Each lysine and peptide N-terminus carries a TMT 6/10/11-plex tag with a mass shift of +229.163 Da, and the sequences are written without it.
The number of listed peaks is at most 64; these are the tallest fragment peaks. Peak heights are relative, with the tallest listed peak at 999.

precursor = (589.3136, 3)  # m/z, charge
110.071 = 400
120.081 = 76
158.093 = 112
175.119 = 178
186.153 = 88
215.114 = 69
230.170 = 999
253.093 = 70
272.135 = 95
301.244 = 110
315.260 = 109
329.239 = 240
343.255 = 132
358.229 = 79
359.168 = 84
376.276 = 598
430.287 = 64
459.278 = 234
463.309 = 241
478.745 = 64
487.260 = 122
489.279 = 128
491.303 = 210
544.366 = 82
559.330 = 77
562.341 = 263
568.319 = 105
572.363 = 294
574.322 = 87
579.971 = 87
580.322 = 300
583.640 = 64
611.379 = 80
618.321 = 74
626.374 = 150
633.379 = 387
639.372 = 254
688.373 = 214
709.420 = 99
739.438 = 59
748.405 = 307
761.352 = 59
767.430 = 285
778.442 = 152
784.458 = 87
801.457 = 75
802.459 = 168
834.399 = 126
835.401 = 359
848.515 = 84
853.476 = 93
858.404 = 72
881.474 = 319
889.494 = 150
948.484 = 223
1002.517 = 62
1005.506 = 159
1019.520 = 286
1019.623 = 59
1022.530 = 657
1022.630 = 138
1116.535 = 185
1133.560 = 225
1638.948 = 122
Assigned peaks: 376.276: y1 +K, 491.303: y2 +D, 562.341: y3 +A, 633.379: y4 +A, 748.405: y5 +D, 329.239: b1 +V, 639.372: b3 +YF, 767.430: b4 +Q, 881.474: b5 +N, 1133.560: b7 +HD, 1116.535: b7-NH3, 301.244: a1, 611.379: a3, 739.438: a4, 853.476: a5, 583.640: precursor-NH3+++, 110.071: immonium H, 120.081: immonium F, 230.170: cleaved tag
Proposed sequence: VYFQNHDAADK
Est. probability: 99%
Mods: only the fixed ones
Explained intensity: 44%
Bonds covered: 9 of 10
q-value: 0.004
Peptide ends: one end was not made by the enzyme
Stretches of unproven order: Y2-F3

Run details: Taxonomy: Canis lupus familiaris. The sample: strain: MDCK-II. Proteins were proteolysed with trypsin. MS/MS acquired on Orbitrap Fusion Lumos.